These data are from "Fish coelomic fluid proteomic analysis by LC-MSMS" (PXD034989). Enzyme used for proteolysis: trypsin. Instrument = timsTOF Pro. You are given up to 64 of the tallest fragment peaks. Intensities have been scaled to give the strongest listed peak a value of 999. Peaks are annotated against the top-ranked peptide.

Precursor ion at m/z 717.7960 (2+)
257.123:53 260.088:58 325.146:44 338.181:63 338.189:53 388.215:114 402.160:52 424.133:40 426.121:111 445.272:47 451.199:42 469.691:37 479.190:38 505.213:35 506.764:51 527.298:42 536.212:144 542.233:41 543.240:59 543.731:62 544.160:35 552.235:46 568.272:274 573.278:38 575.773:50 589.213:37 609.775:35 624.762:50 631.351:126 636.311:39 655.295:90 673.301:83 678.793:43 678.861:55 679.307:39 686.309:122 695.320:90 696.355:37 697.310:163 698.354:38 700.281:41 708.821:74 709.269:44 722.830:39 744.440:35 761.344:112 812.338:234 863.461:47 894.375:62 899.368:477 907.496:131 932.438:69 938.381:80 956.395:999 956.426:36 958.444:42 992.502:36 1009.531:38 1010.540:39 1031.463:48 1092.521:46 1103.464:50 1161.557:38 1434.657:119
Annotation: 260.088 -> int GSD; 338.181 -> y2; 451.199 -> a4; 469.691 -> y8-H2O^2; 479.190 -> b4; 536.212 -> b5; 543.240 -> y9-H2O^2; 543.731 -> y9-NH3^2; 552.235 -> y9^2; 568.272 -> y4; 624.762 -> y10-H2O^2; 679.307 -> y5-H2O; 697.310 -> y5; 709.269 -> p-NH3^2; 812.338 -> y6; 899.368 -> y7; 938.381 -> y8-H2O; 956.395 -> y8; 1103.464 -> y9
Suggested sequence: [Gln->pyro-Glu]-QGYFGSDEETYR
Conf.: secure
Chemical formula: C63H83N15O24
Bond coverage: 7 of 11
From protein: Sushi domain-containing protein (LOC110509015, A0A8C7RRS6)
Protein positions: 35-46
Order not fixed by the main ion series: Q1-Y3, E9-T10, Y11-R12